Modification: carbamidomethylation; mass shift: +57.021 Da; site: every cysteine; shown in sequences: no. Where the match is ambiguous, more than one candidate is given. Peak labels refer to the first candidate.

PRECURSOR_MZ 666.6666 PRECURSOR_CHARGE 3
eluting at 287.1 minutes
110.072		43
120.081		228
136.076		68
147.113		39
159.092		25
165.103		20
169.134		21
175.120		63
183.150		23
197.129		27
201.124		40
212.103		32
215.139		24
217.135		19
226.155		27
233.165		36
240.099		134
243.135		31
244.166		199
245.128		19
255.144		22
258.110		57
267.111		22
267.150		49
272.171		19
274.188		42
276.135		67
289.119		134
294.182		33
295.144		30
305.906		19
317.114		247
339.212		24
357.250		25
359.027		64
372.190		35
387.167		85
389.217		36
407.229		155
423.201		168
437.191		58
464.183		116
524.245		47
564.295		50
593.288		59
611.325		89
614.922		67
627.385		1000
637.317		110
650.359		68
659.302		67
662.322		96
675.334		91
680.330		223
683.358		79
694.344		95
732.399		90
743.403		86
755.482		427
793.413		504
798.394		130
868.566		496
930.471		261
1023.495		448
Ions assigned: 147.113 is y1; 244.166 is y2; 407.229 is y3; 680.330 is y6; 793.413 is y7; 930.471 is y8; 258.110 is b2; 226.155 is y2-H2O; 389.217 is y3-H2O; 662.322 is y6-H2O; 240.099 is b2-H2O; 387.167 is b3-H2O; 694.344 is b11-H2O++; 423.201 is int. QFF; 110.072 is immonium H; 120.081 is immonium F; 136.076 is immonium Y
Proposed peptides: {"EQFFQFLQHLSADYPK": "confident"}
Elemental formula: C95H132N22O26
Monoisotopic mass: 1996.9683 Da
Precursor neutral mass: 1996.978 Da

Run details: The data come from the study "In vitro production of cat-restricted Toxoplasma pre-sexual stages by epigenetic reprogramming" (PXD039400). Species in the dataset: Homo sapiens and Toxoplasma gondii RH. Conditions of this sample: strain: RH AP2XII-1 mAID / AP2XI-2 mAID; material: infected human foreskin fibroblast cells; genotype: AP2XII-1 and AP2XI-2 conditional double knockdown (auxin-inducible degron); treatment: indole-3-acetic acid (AP2 depletion); time: 48 h; medium: DMEM with 10% fetal bovine serum. The peptides result from digestion with trypsin. The instrument was Q Exactive HF.